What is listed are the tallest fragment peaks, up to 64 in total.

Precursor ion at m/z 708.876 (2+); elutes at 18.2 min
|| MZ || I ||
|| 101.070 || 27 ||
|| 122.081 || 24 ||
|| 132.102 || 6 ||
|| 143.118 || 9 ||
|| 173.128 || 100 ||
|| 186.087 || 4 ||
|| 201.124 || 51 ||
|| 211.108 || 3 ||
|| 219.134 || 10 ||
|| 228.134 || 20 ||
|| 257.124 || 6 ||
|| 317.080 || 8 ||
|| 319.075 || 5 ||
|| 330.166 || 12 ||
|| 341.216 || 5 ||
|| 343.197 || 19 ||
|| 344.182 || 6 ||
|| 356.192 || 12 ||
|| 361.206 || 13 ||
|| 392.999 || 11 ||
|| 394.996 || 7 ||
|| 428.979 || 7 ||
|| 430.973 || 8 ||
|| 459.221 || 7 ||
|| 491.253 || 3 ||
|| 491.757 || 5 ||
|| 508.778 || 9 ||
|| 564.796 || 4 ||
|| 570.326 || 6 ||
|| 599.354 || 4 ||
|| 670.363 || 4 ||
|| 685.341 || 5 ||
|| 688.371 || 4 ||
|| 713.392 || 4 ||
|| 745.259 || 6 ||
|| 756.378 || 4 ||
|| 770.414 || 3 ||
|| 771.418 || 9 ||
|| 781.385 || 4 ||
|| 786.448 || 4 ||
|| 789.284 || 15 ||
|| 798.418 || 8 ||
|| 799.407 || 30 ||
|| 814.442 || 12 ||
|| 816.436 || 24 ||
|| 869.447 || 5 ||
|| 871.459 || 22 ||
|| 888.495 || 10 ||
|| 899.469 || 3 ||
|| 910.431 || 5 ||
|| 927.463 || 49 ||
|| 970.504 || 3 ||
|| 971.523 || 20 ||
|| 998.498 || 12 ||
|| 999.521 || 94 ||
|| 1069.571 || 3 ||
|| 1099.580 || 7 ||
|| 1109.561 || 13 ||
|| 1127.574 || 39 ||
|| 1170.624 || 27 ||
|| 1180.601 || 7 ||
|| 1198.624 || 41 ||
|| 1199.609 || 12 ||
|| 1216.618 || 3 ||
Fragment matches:
219.134 y2
1216.618 y11
201.124 b2
330.166 b3
599.354 b5
713.392 b6
814.442 b7
871.459 b8
999.521 b9
1127.574 b10
1198.624 b11
1069.571 y10-H2O
1199.609 y11-NH3
491.253 b9-H2O++
491.757 b9-NH3++
1109.561 b10-H2O
1180.601 b11-H2O
173.128 a2
786.448 a7
971.523 a9
1099.580 a10
1170.624 a11
186.087 int GQ
257.124 int QQ
101.070 immonium Q
Sequence: TVEIRNTGQQAVT
Probability: 99%
Chemical formula: C58H101N19O22 | Share of listed intensity explained: 57% | Backbone bonds with an ion: 9 of 12 | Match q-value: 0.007 | Observed mass: 1415.737 Da | Specificity: one end was not made by the enzyme

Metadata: Sample: Acanthamoeba castellanii str. Neff. Proteomic identification of cyst wall proteins of Acanthamoeba castellanii from purified mature cyst walls. Biological replicates were digested in solution or in gel with trypsin or chymotrypsin and analysed by LC-MS/MS to identify lectin families. Sample details: strain: Neff; material: purified mature cyst walls. Digestion: chymotrypsin.